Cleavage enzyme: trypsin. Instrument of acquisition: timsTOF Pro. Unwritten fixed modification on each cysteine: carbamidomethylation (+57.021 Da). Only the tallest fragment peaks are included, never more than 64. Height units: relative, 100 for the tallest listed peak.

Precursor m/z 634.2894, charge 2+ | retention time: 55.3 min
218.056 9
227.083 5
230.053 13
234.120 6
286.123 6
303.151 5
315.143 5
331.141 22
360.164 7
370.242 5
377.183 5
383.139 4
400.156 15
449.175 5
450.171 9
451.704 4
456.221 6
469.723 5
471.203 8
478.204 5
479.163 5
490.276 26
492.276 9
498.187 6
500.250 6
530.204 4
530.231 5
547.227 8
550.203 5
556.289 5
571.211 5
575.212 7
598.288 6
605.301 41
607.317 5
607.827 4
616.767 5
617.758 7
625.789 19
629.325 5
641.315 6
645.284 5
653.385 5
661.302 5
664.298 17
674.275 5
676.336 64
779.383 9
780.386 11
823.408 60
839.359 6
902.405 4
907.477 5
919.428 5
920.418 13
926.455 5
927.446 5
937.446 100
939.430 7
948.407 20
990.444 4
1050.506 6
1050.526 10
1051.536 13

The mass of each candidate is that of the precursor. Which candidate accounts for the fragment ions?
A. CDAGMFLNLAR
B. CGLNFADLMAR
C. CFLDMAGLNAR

Choice B, CGLNFADLMAR. Counting the matched b and y ions gives 0 for A, 8 for B and 0 for C.

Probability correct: 0.99
Ions assigned:
  218.06 b2
  303.15 a3
  331.14 b3
  360.16 y3-NH3
  490.28 y4
  605.30 y5
  625.79 parent-NH3++
  645.28 b6-H2O
  676.34 y6
  823.41 y7
  919.43 y8-H2O
  920.42 y8-NH3
  937.45 y8
  1050.53 y9
  1051.54 y9 13C